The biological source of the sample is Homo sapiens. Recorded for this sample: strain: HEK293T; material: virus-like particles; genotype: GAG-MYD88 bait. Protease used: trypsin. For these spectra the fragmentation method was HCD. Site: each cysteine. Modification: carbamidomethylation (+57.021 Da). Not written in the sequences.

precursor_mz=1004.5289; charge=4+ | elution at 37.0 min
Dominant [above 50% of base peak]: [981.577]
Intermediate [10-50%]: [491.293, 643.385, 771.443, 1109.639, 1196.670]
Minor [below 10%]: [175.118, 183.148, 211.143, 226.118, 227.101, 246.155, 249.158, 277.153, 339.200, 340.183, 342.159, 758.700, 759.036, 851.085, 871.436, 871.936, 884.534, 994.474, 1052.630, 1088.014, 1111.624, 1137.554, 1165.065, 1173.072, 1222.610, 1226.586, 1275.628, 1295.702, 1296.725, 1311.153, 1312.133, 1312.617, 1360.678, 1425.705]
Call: LYPELSQYMGLSLNEEEIRANVAVVSGAPLQGQLVAR
Estimated probability: 90%
Modified residues: none | Molecular formula: C177H288N48O56S | Calculated monoisotopic mass: 4014.0885 Da | Backbone bonds with an ion: 12 of 36 | Protein match: Syntenin-1 (SDCBP, O00560) | Organism: Homo sapiens | Measured neutral mass: 4014.086 Da
Peak annotations: 981.577 is y9, 491.293 is y9++, 1196.670 is y12, 643.385 is y6, 1109.639 is y11, 771.443 is y7, 249.158 is a2, 1311.153 is b23++, 884.534 is y8, 183.148 is internal PL-CO, 246.155 is y2, 339.200 is internal PLQ, 227.101 is internal PE, 340.183 is internal PEL, 277.153 is b2, 211.143 is internal PL, 175.118 is y1, 226.118 is internal GAP, 1275.628 is b22++, 1360.678 is b24++